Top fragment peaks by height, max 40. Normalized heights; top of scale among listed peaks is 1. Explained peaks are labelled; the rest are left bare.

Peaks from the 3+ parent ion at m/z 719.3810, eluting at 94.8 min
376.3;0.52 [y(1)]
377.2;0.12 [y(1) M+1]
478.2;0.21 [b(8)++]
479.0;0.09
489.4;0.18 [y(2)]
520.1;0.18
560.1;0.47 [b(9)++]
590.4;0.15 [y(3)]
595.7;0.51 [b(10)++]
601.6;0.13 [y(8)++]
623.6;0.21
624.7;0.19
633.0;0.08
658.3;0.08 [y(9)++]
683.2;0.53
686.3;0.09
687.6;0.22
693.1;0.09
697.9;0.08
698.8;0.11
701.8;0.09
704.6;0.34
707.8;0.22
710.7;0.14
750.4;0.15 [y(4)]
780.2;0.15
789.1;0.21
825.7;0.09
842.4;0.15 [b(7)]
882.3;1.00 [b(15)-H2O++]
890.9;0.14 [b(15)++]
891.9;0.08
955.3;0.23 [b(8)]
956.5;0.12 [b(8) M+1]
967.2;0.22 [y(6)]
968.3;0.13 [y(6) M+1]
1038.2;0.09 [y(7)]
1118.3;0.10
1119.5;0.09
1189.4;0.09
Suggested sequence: (tmt)-AALNGADIYAGC(cam)C(cam)TLK(tmt), 0.99
Elemental formula: C87[13C]8H156N22[15N]2O28S2
Theoretical neutral mass: 2155.1171 Da
Error: +1.9 ppm
Share of listed intensity explained: 57%
From protein: Heterogeneous nuclear ribonucleoprotein L-like (HNRNPLL, Q8WVV9)
Residues: 223-238
Taxon: Homo sapiens
Measured neutral mass: 2155.121 Da

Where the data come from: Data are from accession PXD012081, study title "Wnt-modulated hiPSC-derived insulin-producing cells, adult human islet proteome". Origin (species): Homo sapiens. Recorded for this sample: run type: fraction series; material: hiPSC-derived pancreatic endocrine cells and adult pancreatic islets (mixed in TMT pool); extract: basic pH reversed-phase peptide fraction. The proteins were cleaved with trypsin. Fragmentation by CID; spectra measured on Orbitrap Fusion. Fragment m/z values are accurate only to about 0.5.